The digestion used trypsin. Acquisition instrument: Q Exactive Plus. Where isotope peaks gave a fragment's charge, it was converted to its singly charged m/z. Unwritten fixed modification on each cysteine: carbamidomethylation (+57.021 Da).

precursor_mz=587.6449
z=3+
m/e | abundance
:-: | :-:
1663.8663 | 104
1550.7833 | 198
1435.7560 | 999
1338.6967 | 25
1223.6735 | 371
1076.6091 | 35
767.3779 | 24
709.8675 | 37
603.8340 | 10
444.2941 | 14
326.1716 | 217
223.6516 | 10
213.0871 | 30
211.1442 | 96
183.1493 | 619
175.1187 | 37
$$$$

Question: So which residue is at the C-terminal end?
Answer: R, arginine.

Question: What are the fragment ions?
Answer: y(1)+ 175.1187; a(2)+ 183.1493; b(2)+ 211.1442; internal DP 213.0871; b(3)+ 326.1716; y(4)+ 444.2941; y(10)-NH3++ 603.8340; y(12)-NH3++ 709.8675; y(13)-NH3++ 767.3779; y(9)+ 1076.6091; y(10)+ 1223.6735; y(11)+ 1338.6967; y(12)+ 1435.7560; y(13)+ 1550.7833; y(14)+ 1663.8663

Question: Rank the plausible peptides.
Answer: PIDPDFPRNHQVIGR
Confidence in the match: secure
Alternatives: none

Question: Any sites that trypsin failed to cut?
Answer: Missed sites: 1, after R8.

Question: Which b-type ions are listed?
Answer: b2 and b3.